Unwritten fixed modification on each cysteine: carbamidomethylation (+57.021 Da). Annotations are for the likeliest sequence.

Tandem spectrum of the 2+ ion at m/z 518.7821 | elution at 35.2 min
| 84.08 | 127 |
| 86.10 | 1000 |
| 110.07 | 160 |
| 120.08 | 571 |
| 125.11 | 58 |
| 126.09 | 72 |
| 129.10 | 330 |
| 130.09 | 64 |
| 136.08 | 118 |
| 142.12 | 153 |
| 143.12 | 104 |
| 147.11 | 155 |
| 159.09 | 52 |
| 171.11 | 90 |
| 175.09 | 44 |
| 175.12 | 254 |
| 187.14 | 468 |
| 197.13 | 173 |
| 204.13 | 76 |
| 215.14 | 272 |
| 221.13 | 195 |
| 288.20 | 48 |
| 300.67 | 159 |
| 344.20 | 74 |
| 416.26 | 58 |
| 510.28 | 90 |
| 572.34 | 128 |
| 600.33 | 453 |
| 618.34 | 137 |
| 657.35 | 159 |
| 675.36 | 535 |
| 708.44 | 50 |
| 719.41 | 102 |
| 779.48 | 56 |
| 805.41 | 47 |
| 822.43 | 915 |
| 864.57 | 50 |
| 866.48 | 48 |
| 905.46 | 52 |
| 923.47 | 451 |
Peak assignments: 175.12 -> y1; 288.20 -> y2; 416.26 -> y3; 618.34 -> y4; 675.36 -> y5; 822.43 -> y6; 923.47 -> y7; 215.14 -> b2; 600.33 -> y4-H2O; 805.41 -> y6-NH3; 905.46 -> y7-H2O; 197.13 -> b2-H2O; 344.20 -> b3-H2O; 187.14 -> a2; 86.10 -> imm(L/I); 120.08 -> imm(F); 159.09 -> imm(W)
Possible identities:
  ITFGW[+15.9949]QLR | fairly confident
Modifications: oxidation on W5
Calculated monoisotopic mass: 1035.5502 Da
Error: -0.5 ppm
Bonds covered: 7 of 7
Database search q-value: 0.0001
Measured neutral mass: 1035.550 Da

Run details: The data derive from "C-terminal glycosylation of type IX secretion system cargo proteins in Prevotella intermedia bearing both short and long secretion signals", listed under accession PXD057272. The sample analysed here came from Prevotella intermedia ATCC 25611 = DSM 20706. Sample conditions: strain: ATCC 25611; medium: brain-heart infusion and tryptic soy broth with hemin, vitamin K and cysteine; time: 24 h growth. Proteins were subjected to digestion with trypsin. The mass spectrometer was Orbitrap Fusion Lumos.